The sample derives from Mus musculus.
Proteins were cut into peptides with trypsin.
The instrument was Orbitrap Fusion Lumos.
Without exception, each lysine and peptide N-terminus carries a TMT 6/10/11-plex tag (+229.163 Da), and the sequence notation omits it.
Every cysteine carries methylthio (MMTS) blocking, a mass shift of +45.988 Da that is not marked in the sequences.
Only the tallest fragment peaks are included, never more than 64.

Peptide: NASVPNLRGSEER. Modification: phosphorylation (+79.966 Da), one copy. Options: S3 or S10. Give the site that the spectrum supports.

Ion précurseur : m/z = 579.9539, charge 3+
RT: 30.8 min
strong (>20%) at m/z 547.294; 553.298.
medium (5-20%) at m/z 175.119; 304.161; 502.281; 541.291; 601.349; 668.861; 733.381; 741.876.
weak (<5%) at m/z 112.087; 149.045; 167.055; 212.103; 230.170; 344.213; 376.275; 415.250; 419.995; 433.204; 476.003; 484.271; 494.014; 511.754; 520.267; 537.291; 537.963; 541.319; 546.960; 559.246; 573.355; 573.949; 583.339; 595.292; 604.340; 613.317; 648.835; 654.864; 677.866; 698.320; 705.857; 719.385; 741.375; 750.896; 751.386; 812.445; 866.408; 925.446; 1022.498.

A fit to b3+ at 502.281, b8++ at 541.319 and b4+ at 601.349 is obtained with S10 and not with S3. The site turns out to be S10: NASVPNLRGS(+79.97)EER.

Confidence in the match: almost certain
Interpreted peaks:
- 175.119: y1+ +R
- 304.161: y2+ +E
- 433.204: y3+ +E
- 344.213: b1+ +N
- 415.250: b2+ +A
- 502.281: b3+ +S
- 601.349: b4+ +V
- 812.445: b6+ +PN
- 541.319: b8++ +LR
- 559.246: y5-H3PO4+
- 520.267: y9-H3PO4++
- 613.317: y11-H3PO4++
- 648.835: y12-H3PO4++
- 484.271: b3-H2O+
- 583.339: b4-H2O+
- 604.340: b10-H3PO4++
- 668.861: b11-H3PO4++
- 733.381: b12-H3PO4++
- 573.355: a4+
- 547.294: prec-H3PO4+++
- 573.949: prec-H2O+++
- 212.103: internal PN
- 112.087: imm. R-NH3
- 230.170: cleaved tag